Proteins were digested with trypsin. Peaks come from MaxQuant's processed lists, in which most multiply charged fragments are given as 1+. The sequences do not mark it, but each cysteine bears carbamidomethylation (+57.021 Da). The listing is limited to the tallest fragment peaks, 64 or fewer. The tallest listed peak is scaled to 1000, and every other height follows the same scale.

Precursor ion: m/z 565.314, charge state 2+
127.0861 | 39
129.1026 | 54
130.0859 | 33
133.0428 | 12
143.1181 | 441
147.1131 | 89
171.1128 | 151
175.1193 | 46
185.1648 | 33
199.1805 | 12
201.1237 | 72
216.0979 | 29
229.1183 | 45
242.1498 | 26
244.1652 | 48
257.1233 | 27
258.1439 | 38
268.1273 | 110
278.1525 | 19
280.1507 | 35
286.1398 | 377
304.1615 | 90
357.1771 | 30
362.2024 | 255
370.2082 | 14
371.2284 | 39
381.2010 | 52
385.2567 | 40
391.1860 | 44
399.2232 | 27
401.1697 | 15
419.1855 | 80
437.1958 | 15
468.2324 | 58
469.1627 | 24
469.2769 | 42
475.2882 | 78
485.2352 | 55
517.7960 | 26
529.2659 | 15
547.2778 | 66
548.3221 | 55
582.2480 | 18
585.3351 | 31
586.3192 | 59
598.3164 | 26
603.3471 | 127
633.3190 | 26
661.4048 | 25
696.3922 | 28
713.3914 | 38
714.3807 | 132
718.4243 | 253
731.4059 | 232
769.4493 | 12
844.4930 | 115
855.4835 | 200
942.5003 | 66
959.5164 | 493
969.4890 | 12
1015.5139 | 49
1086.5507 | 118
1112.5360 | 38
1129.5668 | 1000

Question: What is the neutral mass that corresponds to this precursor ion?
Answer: The calculation (m/z − 1.00728) × 2 returns 1128.613 Da.

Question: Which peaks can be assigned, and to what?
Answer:
ion	m/z
y1	147.1131
y3	362.2024
y4	475.2882
y5	603.3471
y6	731.4059
y7	844.4930
y8	959.5164
b2	171.1128
b3	286.1398
b4	399.2232
y1-H2O	129.1026
y1-NH3	130.0859
y5-H2O	585.3351
y5-NH3	586.3192
y6-H2O	713.3914
y6-NH3	714.3807
b3-H2O	268.1273
a2	143.1181
a3	258.1439
a4	371.2284
internal IS	201.1237
internal SQ	216.0979
internal ID	229.1183
internal LQ	242.1498
internal QQ	257.1233
internal DLQ	357.1771
internal LQQ	370.2082
internal DLQQ	485.2352

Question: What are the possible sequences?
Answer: GIDLQQISQK
Assignment confidence: near certain, 99%
Lower-ranked matches: none found

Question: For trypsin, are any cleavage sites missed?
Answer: None were missed.

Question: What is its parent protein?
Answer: Nuclear pore complex protein Nup93-like (LOC118273474, A0A9R0DR69, Spodoptera frugiperda), residues 65 to 74 (not unique: other genes encoding it, 2).